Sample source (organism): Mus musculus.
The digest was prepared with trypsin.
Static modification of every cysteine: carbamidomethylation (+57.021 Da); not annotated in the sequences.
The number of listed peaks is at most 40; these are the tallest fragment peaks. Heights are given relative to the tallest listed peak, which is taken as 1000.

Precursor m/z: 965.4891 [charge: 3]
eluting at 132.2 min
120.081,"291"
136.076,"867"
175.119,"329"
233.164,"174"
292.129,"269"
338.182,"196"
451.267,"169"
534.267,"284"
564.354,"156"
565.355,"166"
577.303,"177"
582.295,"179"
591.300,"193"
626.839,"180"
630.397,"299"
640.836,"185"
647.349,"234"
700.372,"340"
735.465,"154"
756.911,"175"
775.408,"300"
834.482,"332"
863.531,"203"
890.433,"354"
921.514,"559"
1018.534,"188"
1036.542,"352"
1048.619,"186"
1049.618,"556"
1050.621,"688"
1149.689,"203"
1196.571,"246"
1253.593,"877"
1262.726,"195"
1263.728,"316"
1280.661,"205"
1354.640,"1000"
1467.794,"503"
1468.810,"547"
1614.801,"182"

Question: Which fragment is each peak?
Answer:
y_1	175.12
y_6	630.40
y_8	834.48
y_9	921.51
y_10	1036.54
y_11	1196.57
y_12	1253.59
y_13	1354.64
y_15	1614.80
b_5	534.27
b_6	647.35
b_7	775.41
b_8	890.43
b_9	1018.53
b_10 2+	591.30
b_11	1280.66
b_11 2+	640.84
b_10-H2O 2+	582.30
int. SGF	292.13
int. SHL	338.18
F immonium	120.08
Y immonium	136.08

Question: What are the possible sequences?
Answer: [-17.0265]-QVVSHLQDKYVFITGCDSGFGTLLAR, 99%

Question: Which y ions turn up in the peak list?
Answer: y1, y6, y8, y9, y10, y11, y12, y13 and y15.

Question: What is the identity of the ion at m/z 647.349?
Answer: m/z 647.349 is identified as b_6, representing the first 6 residues (QVVSHL), charge 1+.

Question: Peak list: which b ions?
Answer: b5, b6, b7, b8, b9, b10 and b11.